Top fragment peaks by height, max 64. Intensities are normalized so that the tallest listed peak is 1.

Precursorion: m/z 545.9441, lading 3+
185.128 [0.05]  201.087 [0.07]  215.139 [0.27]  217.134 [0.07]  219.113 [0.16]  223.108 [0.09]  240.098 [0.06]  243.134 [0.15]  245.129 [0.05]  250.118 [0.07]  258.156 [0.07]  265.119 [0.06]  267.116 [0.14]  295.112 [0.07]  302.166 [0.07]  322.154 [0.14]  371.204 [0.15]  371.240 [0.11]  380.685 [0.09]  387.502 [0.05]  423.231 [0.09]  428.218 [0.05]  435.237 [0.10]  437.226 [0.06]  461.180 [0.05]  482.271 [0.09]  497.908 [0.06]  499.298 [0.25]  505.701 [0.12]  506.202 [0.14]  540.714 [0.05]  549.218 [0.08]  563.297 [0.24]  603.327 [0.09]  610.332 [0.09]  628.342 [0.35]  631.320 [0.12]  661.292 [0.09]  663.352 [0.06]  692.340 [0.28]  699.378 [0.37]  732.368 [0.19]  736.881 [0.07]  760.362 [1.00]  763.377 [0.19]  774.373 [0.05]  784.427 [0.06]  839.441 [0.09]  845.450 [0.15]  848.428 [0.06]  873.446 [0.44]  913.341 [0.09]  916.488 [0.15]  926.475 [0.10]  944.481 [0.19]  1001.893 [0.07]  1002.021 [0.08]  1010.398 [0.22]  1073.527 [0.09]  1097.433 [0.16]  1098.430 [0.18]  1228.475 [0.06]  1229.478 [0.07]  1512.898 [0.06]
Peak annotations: 322.154 y2 +M[Oxidation]R, 435.237 y3 +L, 563.297 y4 +Q, 692.340 y5 +E, 763.377 y6 +A, 371.204 b3 +VDR, 631.320 b5 +PY, 760.362 b6 +E, 380.685 b6++, 873.446 b7 +L, 437.226 b7++, 944.481 b8 +A, 1073.527 b9 +E, 258.156 y2-CH4SO, 371.240 y3-CH4SO, 499.298 y4-CH4SO, 628.342 y5-CH4SO, 699.378 y6-CH4SO, 428.218 b7-H2O++, 926.475 b8-H2O, 603.327 a5, 732.368 a6, 845.450 a7, 916.488 a8
Best candidate: VDRPYELAEQLM[Oxidation]R 99%
Calculated mass: 1634.8086 Da; Explained intensity: 58%; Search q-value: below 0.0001; Protein match: L,D-TPase catalytic domain-containing protein (CT1862, Q8KBC7); Species: Chlorobaculum tepidum

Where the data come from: The sample was sourced from Chlorobaculum tepidum TLS. Conditions of this sample: material: whole cell lysate; time: 40 hours post incubation. The protease here was trypsin. Fragmentation type: HCD.